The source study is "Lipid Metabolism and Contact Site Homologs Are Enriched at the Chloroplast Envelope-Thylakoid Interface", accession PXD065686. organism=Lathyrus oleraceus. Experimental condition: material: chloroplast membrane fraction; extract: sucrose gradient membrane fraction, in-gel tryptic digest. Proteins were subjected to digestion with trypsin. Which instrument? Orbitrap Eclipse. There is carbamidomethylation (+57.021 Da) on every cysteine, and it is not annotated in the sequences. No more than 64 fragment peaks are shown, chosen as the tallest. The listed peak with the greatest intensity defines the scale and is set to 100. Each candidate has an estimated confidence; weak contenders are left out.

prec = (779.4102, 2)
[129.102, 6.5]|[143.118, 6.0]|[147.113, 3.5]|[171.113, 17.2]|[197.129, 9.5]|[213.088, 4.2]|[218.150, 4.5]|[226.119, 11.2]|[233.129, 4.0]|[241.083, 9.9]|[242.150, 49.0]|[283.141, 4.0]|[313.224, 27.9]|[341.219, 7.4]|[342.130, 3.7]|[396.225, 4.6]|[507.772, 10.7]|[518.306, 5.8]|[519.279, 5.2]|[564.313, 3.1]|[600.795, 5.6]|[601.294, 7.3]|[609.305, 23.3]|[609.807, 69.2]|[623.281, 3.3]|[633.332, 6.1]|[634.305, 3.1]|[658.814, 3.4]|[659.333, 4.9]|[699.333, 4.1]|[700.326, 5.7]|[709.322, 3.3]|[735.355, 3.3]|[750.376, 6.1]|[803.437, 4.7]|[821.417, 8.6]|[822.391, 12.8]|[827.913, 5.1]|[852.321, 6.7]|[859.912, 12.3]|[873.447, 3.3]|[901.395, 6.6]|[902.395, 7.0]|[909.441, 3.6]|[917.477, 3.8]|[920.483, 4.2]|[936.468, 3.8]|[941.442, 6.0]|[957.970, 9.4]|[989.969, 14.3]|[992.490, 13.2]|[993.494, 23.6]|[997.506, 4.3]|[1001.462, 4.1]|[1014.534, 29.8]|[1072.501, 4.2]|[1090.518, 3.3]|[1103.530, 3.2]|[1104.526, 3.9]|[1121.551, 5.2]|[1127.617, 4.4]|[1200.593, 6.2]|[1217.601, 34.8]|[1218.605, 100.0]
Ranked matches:
1. IGAVPQGLSTDSDVAK - 0.99
Modifications: none; Share of listed intensity explained: 35%; Bond coverage: 10 of 15; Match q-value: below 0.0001; Taxon: Pisum sativum; Measured neutral mass: 1556.806 Da; Residues the ladder does not order: I1-G2, P5-Q6, G7-L8, S12-V14
Peaks accounted for: y1-H2O+ at 129.102, a2+ at 143.118, y1+ at 147.113, b2+ at 171.113, y2+ at 218.150, b3+ at 242.150, int. PQG at 283.141, a4+ at 313.224, b4+ at 341.219, int. AVPQ at 396.225, y5+ at 519.279, y12-NH3++ at 600.795, y12-NH3++ iso1 at 601.294, y12++ at 609.305, y6+ at 634.305, y7+ at 735.355, y8+ at 822.391, y10+ at 992.490, y11-NH3+ at 1103.530, y11-NH3+ iso1 at 1104.526, y12+ at 1217.601